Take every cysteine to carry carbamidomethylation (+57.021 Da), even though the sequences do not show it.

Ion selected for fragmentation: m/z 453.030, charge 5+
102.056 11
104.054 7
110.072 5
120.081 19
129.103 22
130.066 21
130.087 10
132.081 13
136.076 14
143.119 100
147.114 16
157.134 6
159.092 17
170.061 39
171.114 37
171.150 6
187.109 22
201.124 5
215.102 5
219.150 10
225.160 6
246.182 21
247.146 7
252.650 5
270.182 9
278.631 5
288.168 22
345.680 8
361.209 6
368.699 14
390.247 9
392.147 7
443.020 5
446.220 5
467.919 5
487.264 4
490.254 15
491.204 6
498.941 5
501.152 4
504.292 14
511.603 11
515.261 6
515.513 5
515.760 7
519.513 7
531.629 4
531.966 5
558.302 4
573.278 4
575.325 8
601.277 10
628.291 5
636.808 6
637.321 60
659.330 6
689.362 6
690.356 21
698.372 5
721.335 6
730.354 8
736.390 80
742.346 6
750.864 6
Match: WREEQMERLEALDANSRK
Certainty: 90%
Mods: none; Protein match: Clathrin light chain A (CLTA, P09496); Location: 113-130; Species: Homo sapiens; Neutral mass: 2260.114 Da
Fragment annotation:
102.056 11 immonium E
104.054 7 immonium M
110.072 5 ?
120.081 19 ?
129.103 22 y1-18
130.066 21 ?
130.087 10 y1-17
132.081 13 ?
136.076 14 ?
143.119 100 ?
147.114 16 y1
157.134 6 ?
159.092 17 immonium W
170.061 39 ?
171.114 37 ?
171.150 6 ?
187.109 22 ?
201.124 5 ?
215.102 5 ?
219.150 10 ?
225.160 6 ?
246.182 21 ?
247.146 7 ?
252.650 5 y4^2+
270.182 9 ?
278.631 5 ?
288.168 22 y5^2+
345.680 8 y6^2+
361.209 6 ?
368.699 14 ?
390.247 9 y3
392.147 7 ?
443.020 5 ?
446.220 5 ?
467.919 5 y12^3+
487.264 4 y4-17
490.254 15 ?
491.204 6 ?
498.941 5 ?
501.152 4 ?
504.292 14 y4
511.603 11 y13^3+
515.261 6 ?
515.513 5 ?
515.760 7 ?
519.513 7 ?
531.629 4 ?
531.966 5 ?
558.302 4 y5-17
573.278 4 a4
575.325 8 y5
601.277 10 b4
628.291 5 ?
636.808 6 ?
637.321 60 ?
659.330 6 ?
689.362 6 ?
690.356 21 y6
698.372 5 ?
721.335 6 b11-17^2+
730.354 8 ?
736.390 80 ?
742.346 6 ?
750.864 6 ?

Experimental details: The sample analysed here came from Homo sapiens. Sample details: method: Q Exactive, LC-MS/MS. Proteolysis: trypsin. Fragmented using HCD.